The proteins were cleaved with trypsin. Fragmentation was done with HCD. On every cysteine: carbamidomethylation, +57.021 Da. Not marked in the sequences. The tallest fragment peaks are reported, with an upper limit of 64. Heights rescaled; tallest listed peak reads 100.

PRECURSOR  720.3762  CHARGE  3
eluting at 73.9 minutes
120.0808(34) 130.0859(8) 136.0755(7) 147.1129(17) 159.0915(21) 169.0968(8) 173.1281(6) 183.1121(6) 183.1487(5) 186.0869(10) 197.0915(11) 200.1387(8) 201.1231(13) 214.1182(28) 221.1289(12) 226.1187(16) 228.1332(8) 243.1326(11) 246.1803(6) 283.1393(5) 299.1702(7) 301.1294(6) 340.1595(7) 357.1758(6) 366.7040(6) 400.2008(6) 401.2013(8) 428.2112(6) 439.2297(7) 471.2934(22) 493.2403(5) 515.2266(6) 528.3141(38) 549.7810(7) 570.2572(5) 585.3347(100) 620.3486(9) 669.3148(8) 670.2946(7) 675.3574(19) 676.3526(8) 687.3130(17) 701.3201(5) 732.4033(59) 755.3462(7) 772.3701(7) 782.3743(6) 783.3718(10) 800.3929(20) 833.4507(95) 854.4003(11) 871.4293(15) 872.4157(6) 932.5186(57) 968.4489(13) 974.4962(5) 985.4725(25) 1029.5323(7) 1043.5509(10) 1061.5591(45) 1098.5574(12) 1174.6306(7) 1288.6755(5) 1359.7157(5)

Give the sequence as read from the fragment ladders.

The precursor sits at m/z 720.3762 with charge 3+, so the neutral mass is 2158.107 Da.

Here is the y series, read from the C-terminus and starting from water plus a proton (19.018):
y1 147.1129: +128.0951 = K
y2 246.1803: +99.0674 = V
y4 471.2934: +225.1131 = maybe P + Q; order not shown
y5 528.3141: +57.0207 = G
y6 585.3347: +57.0206 = G
y7 732.4033: +147.0686 = F
y8 833.4507: +101.0474 = T
y9 932.5186: +99.0679 = V
y10 1061.5591: +129.0405 = E
y12 1288.6755: +227.1164 = maybe L/I + N, or Q + V; order not shown
y13 1359.7157: +71.0402 = A
Subtract the last y ion from the whole peptide (MH+): 799.40 = a gap of unknown composition

b fragments, read from the N-terminus, starting with one proton (1.007):
b2 214.1182: +213.1109 = maybe G + R, or N + V; order not shown
b3 400.2008: +186.0826 = W
b4 515.2266: +115.0258 = D
b6 687.3130: +172.0864 = maybe A + T; order not shown
b7 800.3929: +113.0799 = L/I
b8 871.4293: +71.0364 = A
b9 985.4725: +114.0432 = N
b10 1098.5574: +113.0849 = L/I

That gives [213.1109]WD[172.0864]LANLEVTFGG[225.1131]VK; these steps do not settle the rest. Leu and Ile weigh the same, so both are written L.

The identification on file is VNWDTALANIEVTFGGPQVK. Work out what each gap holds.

VN accounts for the 213.1109 gap (calc. 213.111).
TA accounts for the 172.0864 gap (calc. 172.085).
PQ accounts for the 225.1131 gap (calc. 225.111).
The peptide's calculated mass is 2158.106 Da.

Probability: 0.99
Fragment assignments: 120.0808 (imm. F) | 130.0859 (y1-NH3) | 147.1129 (y1) | 159.0915 (imm. W) | 173.1281 (internal VT-CO) | 183.1121 (internal VT-H2O) | 186.0869 (internal AN) | 197.0915 (b2-NH3) | 200.1387 (internal NI-CO) | 201.1231 (internal VT) | 214.1182 (b2) | 226.1187 (internal PQ) | 228.1332 (internal NI) | 243.1326 (internal IE) | 246.1803 (y2) | 283.1393 (internal GPQ) | 299.1702 (internal LAN) | 301.1294 (internal NW) | 340.1595 (internal GGPQ) | 357.1758 (internal NIE) | 366.7040 (y7^2) | 400.2008 (b3) | 401.2013 (internal DTAL) | 428.2112 (internal ANIE) | 471.2934 (y4) | 515.2266 (b4) | 528.3141 (y5) | 585.3347 (y6) | 687.3130 (b6) | 732.4033 (y7) | 782.3743 (b7-H2O) | 783.3718 (b7-NH3) | 800.3929 (b7) | 833.4507 (y8) | 854.4003 (b8-NH3) | 871.4293 (b8) | 932.5186 (y9) | 968.4489 (b9-NH3) | 985.4725 (b9) | 1043.5509 (y10-H2O) | 1061.5591 (y10) | 1098.5574 (b10) | 1288.6755 (y12) | 1359.7157 (y13)